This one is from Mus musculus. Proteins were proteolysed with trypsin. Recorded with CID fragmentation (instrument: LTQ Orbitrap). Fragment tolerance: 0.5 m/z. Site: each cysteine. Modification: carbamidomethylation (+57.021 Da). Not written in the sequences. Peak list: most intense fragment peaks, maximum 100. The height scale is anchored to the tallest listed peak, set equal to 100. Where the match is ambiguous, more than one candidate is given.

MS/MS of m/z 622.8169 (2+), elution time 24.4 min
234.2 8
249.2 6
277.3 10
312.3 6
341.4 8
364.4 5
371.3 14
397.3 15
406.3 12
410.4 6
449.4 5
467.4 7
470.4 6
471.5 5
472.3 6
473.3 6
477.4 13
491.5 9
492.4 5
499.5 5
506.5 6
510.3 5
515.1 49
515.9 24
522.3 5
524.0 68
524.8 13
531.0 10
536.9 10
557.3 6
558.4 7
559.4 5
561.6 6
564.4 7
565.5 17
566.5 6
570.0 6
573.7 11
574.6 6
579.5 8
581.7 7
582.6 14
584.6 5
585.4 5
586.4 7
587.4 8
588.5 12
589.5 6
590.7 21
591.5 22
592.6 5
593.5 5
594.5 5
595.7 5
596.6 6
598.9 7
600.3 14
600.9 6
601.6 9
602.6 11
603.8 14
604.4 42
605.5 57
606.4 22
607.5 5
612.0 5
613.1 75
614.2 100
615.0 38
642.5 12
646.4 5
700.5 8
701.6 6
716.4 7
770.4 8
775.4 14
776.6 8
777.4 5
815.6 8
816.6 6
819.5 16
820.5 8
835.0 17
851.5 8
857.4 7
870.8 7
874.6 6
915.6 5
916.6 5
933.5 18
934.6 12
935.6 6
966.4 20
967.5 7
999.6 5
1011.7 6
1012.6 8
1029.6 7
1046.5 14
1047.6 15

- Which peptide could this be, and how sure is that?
  VVLNSM(ox)DVHSK
Posterior probability: 0.99

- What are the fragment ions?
  p-H2O²⁺ at 614.2, y9²⁺ at 524.0, y8 at 933.5, y7 at 819.5, b7 at 775.4, y9 at 1046.5, y3 at 371.3, y8 iso1 at 934.6, b6-H2O at 642.5, y10²⁺ at 573.7, y7 iso1 at 820.5, y2 at 234.2, b7 iso1 at 776.6, y9-NH3 at 1029.6, b9 at 1011.7, b8 at 874.6, y4 at 470.4, b3 at 312.3, y8-NH3 at 916.6, y5 at 585.4

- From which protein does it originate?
  Tyrosine-protein phosphatase non-receptor type substrate 1 (Ptpns1, Q2M4I8), residues 216 to 226.

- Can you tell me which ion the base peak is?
  At m/z 614.2: p-H2O²⁺, corresponding to the whole peptide after loss of water.

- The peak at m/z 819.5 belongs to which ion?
  Peak at m/z 819.5, assigned y7: the last 7 residues (SMDVHSK), charge 1+.

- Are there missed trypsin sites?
  No missed cleavages.